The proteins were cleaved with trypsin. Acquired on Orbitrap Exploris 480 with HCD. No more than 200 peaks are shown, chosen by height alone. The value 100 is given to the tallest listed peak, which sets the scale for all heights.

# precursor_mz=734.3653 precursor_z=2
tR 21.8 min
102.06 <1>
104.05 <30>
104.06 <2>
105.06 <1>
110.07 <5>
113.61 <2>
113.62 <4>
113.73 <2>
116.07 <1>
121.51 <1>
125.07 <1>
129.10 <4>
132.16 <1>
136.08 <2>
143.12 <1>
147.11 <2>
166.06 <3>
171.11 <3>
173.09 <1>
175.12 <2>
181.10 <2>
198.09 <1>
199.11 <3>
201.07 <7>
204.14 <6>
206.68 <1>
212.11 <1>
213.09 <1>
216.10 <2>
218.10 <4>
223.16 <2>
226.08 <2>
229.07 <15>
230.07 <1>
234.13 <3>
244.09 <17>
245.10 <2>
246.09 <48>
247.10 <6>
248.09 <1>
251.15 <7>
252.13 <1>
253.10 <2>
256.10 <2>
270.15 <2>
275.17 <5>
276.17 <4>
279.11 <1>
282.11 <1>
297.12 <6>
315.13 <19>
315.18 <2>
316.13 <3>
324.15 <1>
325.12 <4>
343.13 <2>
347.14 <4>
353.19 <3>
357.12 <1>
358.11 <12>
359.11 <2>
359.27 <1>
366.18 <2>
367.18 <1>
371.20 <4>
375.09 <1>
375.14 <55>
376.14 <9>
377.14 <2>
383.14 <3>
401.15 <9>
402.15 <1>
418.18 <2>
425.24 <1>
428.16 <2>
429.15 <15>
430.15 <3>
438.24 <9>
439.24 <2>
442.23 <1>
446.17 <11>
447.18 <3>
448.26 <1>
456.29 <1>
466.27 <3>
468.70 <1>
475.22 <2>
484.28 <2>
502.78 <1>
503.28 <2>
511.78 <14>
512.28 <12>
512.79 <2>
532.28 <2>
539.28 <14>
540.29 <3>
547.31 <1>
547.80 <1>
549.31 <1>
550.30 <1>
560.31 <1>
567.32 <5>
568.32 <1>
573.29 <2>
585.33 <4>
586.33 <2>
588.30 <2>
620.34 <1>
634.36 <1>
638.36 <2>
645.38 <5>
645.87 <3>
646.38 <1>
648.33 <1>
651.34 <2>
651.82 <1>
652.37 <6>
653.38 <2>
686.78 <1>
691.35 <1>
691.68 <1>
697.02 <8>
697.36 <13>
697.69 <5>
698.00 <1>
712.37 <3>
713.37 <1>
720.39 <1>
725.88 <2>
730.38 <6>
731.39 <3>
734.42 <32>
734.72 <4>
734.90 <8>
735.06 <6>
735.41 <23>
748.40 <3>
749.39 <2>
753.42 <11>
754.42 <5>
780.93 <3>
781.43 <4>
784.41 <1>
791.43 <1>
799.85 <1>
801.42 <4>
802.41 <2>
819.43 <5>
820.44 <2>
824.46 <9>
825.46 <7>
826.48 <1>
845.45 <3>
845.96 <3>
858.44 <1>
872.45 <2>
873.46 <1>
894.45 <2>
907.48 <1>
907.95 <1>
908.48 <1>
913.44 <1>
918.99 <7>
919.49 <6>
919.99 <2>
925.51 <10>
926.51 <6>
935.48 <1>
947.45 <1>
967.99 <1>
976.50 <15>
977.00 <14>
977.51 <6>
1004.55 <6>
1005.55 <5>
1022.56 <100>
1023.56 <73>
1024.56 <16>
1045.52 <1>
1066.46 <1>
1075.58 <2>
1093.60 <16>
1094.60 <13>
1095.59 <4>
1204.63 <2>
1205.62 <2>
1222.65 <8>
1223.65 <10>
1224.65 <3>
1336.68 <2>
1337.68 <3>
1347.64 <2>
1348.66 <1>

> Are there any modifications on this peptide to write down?
Negative.

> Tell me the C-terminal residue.
The residue is lysine (K).

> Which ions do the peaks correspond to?
102.06 (immonium E); 104.05 (immonium M); 105.06 (immonium M 13C); 129.10 (y1-H2O); 136.08 (immonium Y); 147.11 (y1); 171.11 (PT-CO internal); 173.09 (TA internal); 181.10 (PT-H2O internal); 199.11 (PT internal); 204.14 (y2); 216.10 (NE-CO internal); 218.10 (a2); 226.08 (NE-H2O internal); 229.07 (b2-NH3); 230.07 (b2-NH3 13C); 244.09 (NE internal); 245.10 (NE internal 13C); 246.09 (b2); 247.10 (b2 13C); 252.13 (APT-H2O internal); 270.15 (APT internal); 275.17 (y3); 297.12 (NEA-H2O internal); 315.13 (NEA internal); 316.13 (NEA internal 13C); 347.14 (a3); 358.11 (b3-NH3); 359.11 (b3-NH3 13C); 371.20 (PTAT internal); 375.14 (b3); 376.14 (b3 13C); 418.18 (a4); 428.16 (b4-H2O); 429.15 (b4-NH3); 430.15 (b4-NH3 13C); 438.24 (y4); 439.24 (y4 13C); 446.17 (b4); 447.18 (b4 13C); 484.28 (PTATL internal); 502.78 (y10-H2O++); 503.28 (y10-H2O++ 13C); 511.78 (y10++); 512.28 (y10++ 13C); 512.79 (y10++ 13C2); 539.28 (y5); 540.29 (y5 13C); 585.33 (PTATLT internal); 586.33 (PTATLT internal 13C); 634.36 (y6-H2O); 652.37 (y6); 653.38 (y6 13C); 753.42 (y7); 754.42 (y7 13C); 824.46 (y8); 825.46 (y8 13C); 925.51 (y9); 926.51 (y9 13C); 1004.55 (y10-H2O); 1005.55 (y10-H2O 13C); 1022.56 (y10); 1023.56 (y10 13C); 1024.56 (y10 13C2); 1075.58 (y11-H2O); 1093.60 (y11); 1094.60 (y11 13C); 1204.63 (y12-H2O); 1205.62 (y12-H2O 13C); 1222.65 (y12); 1223.65 (y12 13C); 1224.65 (y12 13C2); 1336.68 (y13); 1337.68 (y13 13C)

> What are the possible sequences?
MNEAPTATLTYAGK [high, 99%]